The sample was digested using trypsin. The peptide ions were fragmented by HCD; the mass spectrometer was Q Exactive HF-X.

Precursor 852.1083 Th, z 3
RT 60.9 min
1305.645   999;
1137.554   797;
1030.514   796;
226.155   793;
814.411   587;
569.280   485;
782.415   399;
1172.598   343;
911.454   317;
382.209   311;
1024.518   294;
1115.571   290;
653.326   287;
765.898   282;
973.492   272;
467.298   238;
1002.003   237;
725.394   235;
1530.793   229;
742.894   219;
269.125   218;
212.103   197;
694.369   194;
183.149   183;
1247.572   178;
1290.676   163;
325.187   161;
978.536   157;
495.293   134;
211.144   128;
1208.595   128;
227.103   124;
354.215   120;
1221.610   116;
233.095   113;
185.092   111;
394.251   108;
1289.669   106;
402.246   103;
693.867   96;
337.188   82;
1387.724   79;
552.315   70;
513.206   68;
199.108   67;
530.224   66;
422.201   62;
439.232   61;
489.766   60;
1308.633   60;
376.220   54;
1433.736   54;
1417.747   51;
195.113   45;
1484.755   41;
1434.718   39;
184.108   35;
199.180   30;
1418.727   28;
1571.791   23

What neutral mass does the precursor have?
The m/z less the proton mass (1.00728), all multiplied by 3, is 2553.303 Da.

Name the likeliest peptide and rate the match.
LPNGLGGPNGFPKPAPEEGPPELNR (99%)

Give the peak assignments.
mz,ion
1305.645,y12
1137.554,y10
1030.514,y20++
226.155,int. PK
814.411,y24+++
569.280,y10++
782.415,y7
1172.598,y23++
911.454,y8
382.209,b4
1024.518,b11
1115.571,y22++
653.326,y12++
765.898,y14++
973.492,y18++
467.298,a5
1002.003,y19++
725.394,y6
1530.793,y14
269.125,int. PNG
212.103,int. PN
183.149,a2
325.187,b3
495.293,b5
211.144,b2
1208.595,y11
227.103,int. PE
354.215,a4
402.246,y3
552.315,b6
199.108,int. PE-CO
439.232,int. PNGLG
1433.736,y13
1417.747,b15
195.113,int. PP
184.108,int. PN-CO